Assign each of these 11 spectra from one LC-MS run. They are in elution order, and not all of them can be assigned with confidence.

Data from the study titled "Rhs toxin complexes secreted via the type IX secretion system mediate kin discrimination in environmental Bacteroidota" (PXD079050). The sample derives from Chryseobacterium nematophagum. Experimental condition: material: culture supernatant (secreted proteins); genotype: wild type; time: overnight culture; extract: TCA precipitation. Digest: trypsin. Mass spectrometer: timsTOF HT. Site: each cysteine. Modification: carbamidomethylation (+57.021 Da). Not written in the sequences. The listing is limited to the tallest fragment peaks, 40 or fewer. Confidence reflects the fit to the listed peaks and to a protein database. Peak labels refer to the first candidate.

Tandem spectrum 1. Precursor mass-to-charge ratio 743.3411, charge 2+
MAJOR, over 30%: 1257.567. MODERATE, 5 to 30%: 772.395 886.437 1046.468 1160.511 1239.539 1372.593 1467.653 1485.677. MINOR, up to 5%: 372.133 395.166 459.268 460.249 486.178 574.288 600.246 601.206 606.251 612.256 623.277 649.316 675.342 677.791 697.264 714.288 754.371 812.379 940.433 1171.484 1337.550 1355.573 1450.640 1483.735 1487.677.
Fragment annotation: 372.133 [internal PNC], 459.268 [y4+], 486.178 [internal PNCN], 600.246 [b5+], 675.342 [y6+], 677.791 [y12-H2O++], 697.264 [b6-NH3+], 714.288 [b6+], 772.395 [y7+], 886.437 [y8+], 1046.468 [y9+], 1160.511 [y10+], 1257.567 [y11+], 1355.573 [y12-NH3+], 1372.593 [y12+], 1485.677 [parent+]
Candidate: IDPNCNPTN(deam)GINR
Chance of being right: 85%
Close rivals: IDPNCNPTNGIN(deam)R (confidence 15%)
Calculated mass: 1484.6678 Da
Share of listed intensity explained: 83%

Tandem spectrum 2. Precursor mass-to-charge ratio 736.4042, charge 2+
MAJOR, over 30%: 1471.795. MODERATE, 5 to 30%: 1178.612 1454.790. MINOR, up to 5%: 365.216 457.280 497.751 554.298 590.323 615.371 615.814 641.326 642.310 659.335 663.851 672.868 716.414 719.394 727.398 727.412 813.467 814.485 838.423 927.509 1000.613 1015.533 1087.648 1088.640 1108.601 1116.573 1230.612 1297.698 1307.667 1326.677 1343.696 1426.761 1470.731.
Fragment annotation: 365.216 [y3+], 457.280 [b4+], 497.751 [b9++], 554.298 [b10++], 615.371 [y5+], 615.814 [y11++], 641.326 [b6-H2O+], 642.310 [b6-NH3+], 659.335 [b6+], 663.851 [y12-NH3++], 716.414 [y6+], 727.398 [parent-H2O++], 813.467 [y7+], 1015.533 [y9+], 1116.573 [y10+], 1178.612 [b11+], 1230.612 [y11+], 1307.667 [b12-H2O+], 1326.677 [y12-NH3+], 1343.696 [y12+], 1471.795 [parent+]
Candidate: KLNTSN(deam)PTHLAFK
Chance of being right: 25%
Close rivals: something unlisted (confidence 75%)

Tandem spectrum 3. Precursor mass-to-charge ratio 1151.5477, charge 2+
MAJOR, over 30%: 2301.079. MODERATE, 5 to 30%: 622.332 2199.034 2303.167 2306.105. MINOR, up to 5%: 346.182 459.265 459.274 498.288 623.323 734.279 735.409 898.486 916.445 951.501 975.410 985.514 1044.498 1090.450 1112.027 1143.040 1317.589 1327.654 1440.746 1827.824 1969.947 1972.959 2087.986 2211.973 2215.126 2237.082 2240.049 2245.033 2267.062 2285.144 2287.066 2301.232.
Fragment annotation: 346.182 [y3+], 459.265 [y4+], 622.332 [y5+], 734.279 [b7+], 735.409 [y6+], 898.486 [y7+], 975.410 [b9+], 985.514 [y8+], 1090.450 [b10+], 1143.040 [parent-NH3++], 1317.589 [b12+], 1327.654 [y11+], 1440.746 [y12+]
Candidate: NTN(deam)GQAM(ox)QIDNLSYIYLGNR
Chance of being right: 40%
Close rivals: NTNGQ(deam)AM(ox)QIDNLSYIYLGNR (confidence 40%); N(deam)TNGQAM(ox)QIDNLSYIYLGNR (confidence 10%)
From protein: RHS repeat-associated core domain-containing protein (D1632_15395, A0A3M7L9P9)

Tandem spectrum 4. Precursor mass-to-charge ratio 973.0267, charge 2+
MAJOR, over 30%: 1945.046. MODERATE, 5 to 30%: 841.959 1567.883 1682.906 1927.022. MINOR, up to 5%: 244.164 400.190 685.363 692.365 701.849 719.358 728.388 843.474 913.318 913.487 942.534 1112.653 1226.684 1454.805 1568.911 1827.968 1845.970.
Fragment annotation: 244.164 [y2+], 719.358 [b6+], 841.959 [y16++], 942.534 [y9+], 1112.653 [y11+], 1226.684 [y12+], 1454.805 [y14+], 1567.883 [y15+], 1682.906 [y16+], 1827.968 [y17-H2O+], 1845.970 [y17+], 1945.046 [parent+]
Candidate: VYN(deam)LDINGLKNALSNAPK
Chance of being right: 90%
Calculated mass: 1944.0316 Da
Share of listed intensity explained: 90%
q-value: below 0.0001

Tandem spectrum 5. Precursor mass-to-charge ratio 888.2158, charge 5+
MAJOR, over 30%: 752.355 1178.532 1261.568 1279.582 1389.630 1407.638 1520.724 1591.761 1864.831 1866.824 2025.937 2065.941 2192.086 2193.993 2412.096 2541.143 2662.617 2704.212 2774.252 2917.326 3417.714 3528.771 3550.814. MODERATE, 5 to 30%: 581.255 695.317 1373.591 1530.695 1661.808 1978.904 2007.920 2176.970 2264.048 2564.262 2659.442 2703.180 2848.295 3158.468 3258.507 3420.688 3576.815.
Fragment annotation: 581.255 [b10-NH3++], 695.317 [b12-H2O++], 752.355 [b13-NH3++], 1178.532 [b10+], 1261.568 [b11-H2O+], 1279.582 [b11+], 1389.630 [b12-H2O+], 1407.638 [b12+], 1520.724 [b13+], 1530.695 [y14+], 1591.761 [b14+], 1978.904 [y18+], 2007.920 [b18-H2O+], 2025.937 [b18+], 2065.941 [y19+], 2176.970 [y20-NH3+], 2193.993 [y20+], 2412.096 [y22+], 2541.143 [y23+], 2704.212 [y24+], 2917.326 [y27+], 3158.468 [y29+]
Candidate: RPNGYNQSNFTQIAAAYEFAQSIGDYSTNSPNHHGTPPQ(deam)R
Chance of being right: 30%
Close rivals: RPNGYNQSNFTQIAAAYEFAQSIGDYSTN(deam)SPNHHGTPPQR (confidence 20%); RPNGYNQSNFTQIAAAYEFAQSIGDYSTNSPN(deam)HHGTPPQR (confidence 20%); RPNGYNQSNFTQIAAAYEFAQSIGDYSTNSPNHHGTPPQR via the M+1 peak (confidence 5%); something unlisted (confidence 25%)

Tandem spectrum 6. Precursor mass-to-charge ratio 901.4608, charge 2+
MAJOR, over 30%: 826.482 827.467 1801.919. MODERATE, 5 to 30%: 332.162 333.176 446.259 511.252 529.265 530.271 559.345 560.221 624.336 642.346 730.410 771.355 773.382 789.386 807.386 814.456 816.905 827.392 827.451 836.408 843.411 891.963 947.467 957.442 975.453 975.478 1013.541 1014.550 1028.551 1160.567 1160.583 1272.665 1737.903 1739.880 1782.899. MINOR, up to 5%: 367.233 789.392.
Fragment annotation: 333.176 [y3+], 446.259 [y4+], 511.252 [b6-H2O+], 529.265 [b6+], 559.345 [y5+], 624.336 [b7-H2O+], 642.346 [b7+], 730.410 [y7+], 771.355 [b8-H2O+], 789.386 [b8+], 827.467 [y8+], 836.408 [y16-NH3++], 947.467 [a9+], 957.442 [b9-H2O+], 975.453 [b9+], 1013.541 [y9+], 1014.550 [y9+ isotope], 1160.583 [y10+], 1801.919 [parent+]
Candidate: LGTGAELM(ox)WPGNIIQ(deam)GK
Chance of being right: 95%
Calculated mass: 1800.9080 Da
Share of listed intensity explained: 61%
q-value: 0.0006

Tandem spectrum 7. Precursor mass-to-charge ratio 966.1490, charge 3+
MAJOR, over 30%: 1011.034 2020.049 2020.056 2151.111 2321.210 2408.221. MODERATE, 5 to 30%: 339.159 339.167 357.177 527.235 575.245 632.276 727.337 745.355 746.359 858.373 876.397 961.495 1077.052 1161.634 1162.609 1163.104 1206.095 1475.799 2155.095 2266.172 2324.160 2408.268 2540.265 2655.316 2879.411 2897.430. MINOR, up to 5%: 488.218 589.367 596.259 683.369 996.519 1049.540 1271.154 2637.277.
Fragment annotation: 339.167 [b3-H2O+], 357.177 [b3+], 488.218 [b4+], 575.245 [b5+], 589.367 [y5+], 632.276 [b6+], 727.337 [b7-H2O+], 745.355 [b7+], 858.373 [b8-H2O+], 876.397 [b8+], 1011.034 [y18++], 1475.799 [y13+], 2540.265 [y23+], 2637.277 [y24-NH3+]
Candidate: EINMSGIMPGN(deam)YIISVETQTQTVNKK
Chance of being right: 40%
Close rivals: EINMSGIMPGNYIISVETQTQTVNKK via the M+1 peak (confidence 35%); EINMSGIMPGNYIISVETQTQ(deam)TVNKK (confidence 5%); EINMSGIMPGNYIISVETQ(deam)TQTVNKK (confidence 5%); something unlisted (confidence 15%)
From protein: T9SS C-terminal target domain-containing protein (D1632_17680, A0A3M7L6A9)

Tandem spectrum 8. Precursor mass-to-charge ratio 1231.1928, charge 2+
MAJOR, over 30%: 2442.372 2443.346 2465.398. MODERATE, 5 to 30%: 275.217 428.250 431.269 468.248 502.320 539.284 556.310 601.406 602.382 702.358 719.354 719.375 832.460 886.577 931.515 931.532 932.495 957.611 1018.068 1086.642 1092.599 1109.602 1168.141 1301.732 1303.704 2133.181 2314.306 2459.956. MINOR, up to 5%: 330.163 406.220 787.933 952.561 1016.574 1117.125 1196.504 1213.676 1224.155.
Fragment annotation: 428.250 [b4+], 468.248 [b5-NH3+], 539.284 [b6-NH3+], 556.310 [b6+], 602.382 [y5+], 702.358 [b7-NH3+], 719.375 [b7+], 832.460 [b8+], 886.577 [y8+], 931.532 [b9+], 957.611 [y9+], 1086.642 [y10+], 1117.125 [y21++], 2314.306 [b22+]
Candidate: NLVTGAYLVNITDEAGKVVLN(deam)KK via the M+1 peak
Chance of being right: 85%
Close rivals: something unlisted (confidence 15%)
Calculated mass: 2459.3635 Da
Share of listed intensity explained: 28%
From protein: T9SS C-terminal target domain-containing protein (D1632_00030, A0A3M7LGI3)

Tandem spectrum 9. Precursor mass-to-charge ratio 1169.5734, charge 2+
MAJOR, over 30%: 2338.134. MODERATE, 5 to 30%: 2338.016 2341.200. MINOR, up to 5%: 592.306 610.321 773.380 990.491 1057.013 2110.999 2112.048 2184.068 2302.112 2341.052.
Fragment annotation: 592.306 [b7-H2O+], 610.321 [b7+], 773.380 [b8+], 1057.013 [y17++], 2184.068 [y18+], 2338.134 [parent+]
Candidate: GPAPVSTYYEYSYVQQ(deam)IFPK
Chance of being right: 25%
Close rivals: GPAPVSTYYEYSYVQ(deam)QIFPK (confidence 20%); GPAPVSTYYEYSYVQQIFPK via the M+1 peak (confidence 10%); something unlisted (confidence 45%)

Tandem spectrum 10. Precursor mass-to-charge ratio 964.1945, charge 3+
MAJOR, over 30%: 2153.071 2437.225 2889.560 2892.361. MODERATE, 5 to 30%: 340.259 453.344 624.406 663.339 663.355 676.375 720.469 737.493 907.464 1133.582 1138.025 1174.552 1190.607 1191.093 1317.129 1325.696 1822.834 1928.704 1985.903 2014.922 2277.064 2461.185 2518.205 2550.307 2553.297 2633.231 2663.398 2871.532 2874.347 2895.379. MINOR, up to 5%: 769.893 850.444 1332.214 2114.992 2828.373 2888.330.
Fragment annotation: 340.259 [b3+], 453.344 [b4+], 624.406 [b6+], 663.339 [y13++], 720.469 [b7-NH3+], 737.493 [b7+], 769.893 [y15++], 1133.582 [y22++], 1190.607 [y23++], 1325.696 [y13+], 1332.214 [y26++], 2153.071 [y21+], 2437.225 [y24+], 2550.307 [y25+], 2663.398 [y26+], 2889.560 [parent+]
Candidate: IIILGNLGGSNWINVPN(deam)NGRVEVGPTGK via the M+1 peak
Chance of being right: 90%
Calculated mass: 2888.5508 Da
Share of listed intensity explained: 51%

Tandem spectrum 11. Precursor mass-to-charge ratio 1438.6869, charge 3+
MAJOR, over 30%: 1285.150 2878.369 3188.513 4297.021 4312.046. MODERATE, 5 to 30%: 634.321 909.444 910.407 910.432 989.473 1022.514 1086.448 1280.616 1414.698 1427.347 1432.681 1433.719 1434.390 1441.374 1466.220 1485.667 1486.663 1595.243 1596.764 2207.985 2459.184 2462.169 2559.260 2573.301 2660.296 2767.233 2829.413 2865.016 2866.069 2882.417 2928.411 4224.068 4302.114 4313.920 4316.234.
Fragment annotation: 634.321 [y6+], 909.444 [y8+], 1022.514 [y9+], 1086.448 [b10+], 1414.698 [y26++], 1432.681 [parent-NH3+++], 1485.667 [b14+], 1486.663 [b14+ isotope], 2660.296 [y24+]
Candidate: MDFSNASLGYLNATPAVTGPVDLN(deam)FTNTNYTIFQGTNNTK via the M+1 peak
Chance of being right: 25%
Close rivals: MDFSNASLGYLNATPAVTGPVDLNFTN(deam)TNYTIFQGTNNTK via the M+1 peak (confidence 20%); something unlisted (confidence 55%)